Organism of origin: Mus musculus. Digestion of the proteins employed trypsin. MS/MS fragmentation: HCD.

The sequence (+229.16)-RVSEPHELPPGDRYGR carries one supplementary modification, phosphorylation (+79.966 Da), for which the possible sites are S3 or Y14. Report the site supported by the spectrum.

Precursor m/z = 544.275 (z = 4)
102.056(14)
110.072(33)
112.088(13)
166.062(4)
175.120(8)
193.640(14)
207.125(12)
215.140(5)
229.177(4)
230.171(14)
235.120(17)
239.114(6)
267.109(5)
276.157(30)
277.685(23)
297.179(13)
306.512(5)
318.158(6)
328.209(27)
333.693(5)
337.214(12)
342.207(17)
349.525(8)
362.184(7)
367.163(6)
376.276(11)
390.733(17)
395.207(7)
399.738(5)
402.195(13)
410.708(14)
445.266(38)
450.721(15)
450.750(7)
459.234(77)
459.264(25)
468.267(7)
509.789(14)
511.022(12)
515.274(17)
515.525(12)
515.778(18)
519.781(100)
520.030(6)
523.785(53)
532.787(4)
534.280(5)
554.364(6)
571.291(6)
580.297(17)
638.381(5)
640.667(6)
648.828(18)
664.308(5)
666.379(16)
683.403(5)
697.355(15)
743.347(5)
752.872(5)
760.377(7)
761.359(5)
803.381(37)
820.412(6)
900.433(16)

S3 is the site: (+229.16)-RVS(+79.97)EPHELPPGDRYGR. S3 fits y4^2+ at 276.157, y8^2+ at 459.234 and y9^2+ at 515.778; the alternative, Y14, fails to.

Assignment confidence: 0.99
Fragment matches:
102.056  immonium E
110.072  immonium H
112.088  immonium R-NH3
175.120  y1
193.640  b1^2+
207.125  PH-CO internal
230.171  tag ion
235.120  PH internal
239.114  HE-CO internal
267.109  HE internal
276.157  y4^2+
277.685  b3-H3PO4^2+
318.158  b3-NH3^2+
342.207  b4-H3PO4^2+
362.184  y6^2+
367.163  PPGD internal
390.733  b5-H3PO4^2+
395.207  y3
402.195  y7-NH3^2+
410.708  y7^2+
450.721  y8-NH3^2+
459.234  y8^2+
459.264  b6-H3PO4^2+
515.778  y9^2+
519.781  prec-H3PO4^4+
520.030  prec-H3PO4^4+ isotope
523.785  b7-H3PO4^2+
534.280  y4-NH3
554.364  b3-H3PO4
571.291  y10-H2O^2+
580.297  y10^2+
648.828  y11^2+
683.403  b4-H3PO4
697.355  y12^2+
752.872  y13-H2O^2+
803.381  y7-NH3
820.412  y7
900.433  y8-NH3